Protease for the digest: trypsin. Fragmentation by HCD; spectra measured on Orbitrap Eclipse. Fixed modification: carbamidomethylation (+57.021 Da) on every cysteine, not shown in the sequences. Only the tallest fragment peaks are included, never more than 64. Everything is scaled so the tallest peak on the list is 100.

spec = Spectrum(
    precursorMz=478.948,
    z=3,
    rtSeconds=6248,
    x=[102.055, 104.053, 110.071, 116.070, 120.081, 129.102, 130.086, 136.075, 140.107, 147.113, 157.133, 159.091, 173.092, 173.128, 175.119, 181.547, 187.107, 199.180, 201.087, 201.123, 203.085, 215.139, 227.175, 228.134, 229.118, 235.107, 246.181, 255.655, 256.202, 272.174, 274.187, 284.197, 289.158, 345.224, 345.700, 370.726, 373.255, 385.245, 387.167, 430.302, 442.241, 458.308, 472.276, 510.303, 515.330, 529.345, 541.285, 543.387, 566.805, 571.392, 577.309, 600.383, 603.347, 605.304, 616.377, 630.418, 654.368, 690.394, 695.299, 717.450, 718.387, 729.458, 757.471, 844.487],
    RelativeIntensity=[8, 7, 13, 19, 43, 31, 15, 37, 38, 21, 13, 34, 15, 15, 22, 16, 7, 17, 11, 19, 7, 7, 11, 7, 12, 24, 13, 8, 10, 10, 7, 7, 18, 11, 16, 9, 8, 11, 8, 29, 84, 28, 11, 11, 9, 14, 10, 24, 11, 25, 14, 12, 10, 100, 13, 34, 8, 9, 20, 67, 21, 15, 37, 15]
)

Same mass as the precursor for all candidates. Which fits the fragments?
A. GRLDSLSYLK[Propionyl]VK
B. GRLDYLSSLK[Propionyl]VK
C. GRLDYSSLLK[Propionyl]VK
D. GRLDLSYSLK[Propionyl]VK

B, GRLDYLSSLK[Propionyl]VK. Matched b and y ions stand at 5 for A, 9 for B, 6 for C and 6 for D.

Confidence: probable
Fragment ions: 605.304 = b5, 442.241 = b4, 717.450 = y6, 136.075 = immonium Y, 630.418 = y5, 129.102 = y1-18, 430.302 = y3, 543.387 = y4, 718.387 = b6, 147.113 = y1, 130.086 = y1-17, 577.309 = a5, 246.181 = y2, 472.276 = int. SSLK[Propionyl], 385.245 = int. SLK[Propionyl], 690.394 = a6